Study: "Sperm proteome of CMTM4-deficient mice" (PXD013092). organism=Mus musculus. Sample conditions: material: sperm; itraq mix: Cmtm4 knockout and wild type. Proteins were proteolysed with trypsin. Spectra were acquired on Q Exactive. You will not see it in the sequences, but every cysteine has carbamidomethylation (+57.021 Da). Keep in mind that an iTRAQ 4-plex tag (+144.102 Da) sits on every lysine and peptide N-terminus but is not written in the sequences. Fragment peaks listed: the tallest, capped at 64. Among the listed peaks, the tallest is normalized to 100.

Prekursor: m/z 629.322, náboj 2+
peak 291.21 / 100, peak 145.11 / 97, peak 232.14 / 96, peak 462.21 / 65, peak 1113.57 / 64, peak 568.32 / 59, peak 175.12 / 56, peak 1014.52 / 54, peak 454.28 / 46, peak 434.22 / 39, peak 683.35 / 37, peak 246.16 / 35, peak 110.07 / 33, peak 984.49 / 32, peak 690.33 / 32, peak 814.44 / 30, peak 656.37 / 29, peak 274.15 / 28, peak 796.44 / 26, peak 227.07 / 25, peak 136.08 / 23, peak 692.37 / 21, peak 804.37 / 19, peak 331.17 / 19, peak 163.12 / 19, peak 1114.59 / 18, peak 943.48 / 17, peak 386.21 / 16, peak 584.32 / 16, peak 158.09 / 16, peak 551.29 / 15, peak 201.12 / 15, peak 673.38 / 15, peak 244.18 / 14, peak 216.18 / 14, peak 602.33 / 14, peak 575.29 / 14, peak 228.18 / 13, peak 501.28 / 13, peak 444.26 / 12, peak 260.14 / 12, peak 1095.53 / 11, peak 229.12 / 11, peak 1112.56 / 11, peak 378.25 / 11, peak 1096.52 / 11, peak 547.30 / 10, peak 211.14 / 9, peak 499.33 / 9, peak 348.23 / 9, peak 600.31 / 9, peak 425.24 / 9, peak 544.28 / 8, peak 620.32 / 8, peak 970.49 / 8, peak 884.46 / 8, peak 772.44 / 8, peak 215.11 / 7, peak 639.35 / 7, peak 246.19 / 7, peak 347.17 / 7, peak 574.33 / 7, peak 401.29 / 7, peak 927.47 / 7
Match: EGMIDNYK
Assignment confidence: 0.99
Lower-ranked matches: none
Chemical formula: C49[13C]6H88N12[15N]2O17S
Matched intensity: 47%
Cleavages seen: 7 of 7
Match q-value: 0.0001
Taxon: Mus musculus
Termini: one end was not made by the enzyme
Stretches of unproven order: none
Peak labels: 291.21 [y1], 454.28 [y2], 568.32 [y3], 683.35 [y4], 796.44 [y5], 927.47 [y6], 984.49 [y7], 274.15 [b1], 331.17 [b2], 462.21 [b3], 575.29 [b4], 690.33 [b5], 804.37 [b6], 551.29 [y3-NH3], 246.16 [a1], 434.22 [a3], 547.30 [a4], 620.32 [p-H2O++], 136.08 [Y immonium], 145.11 [tag ion]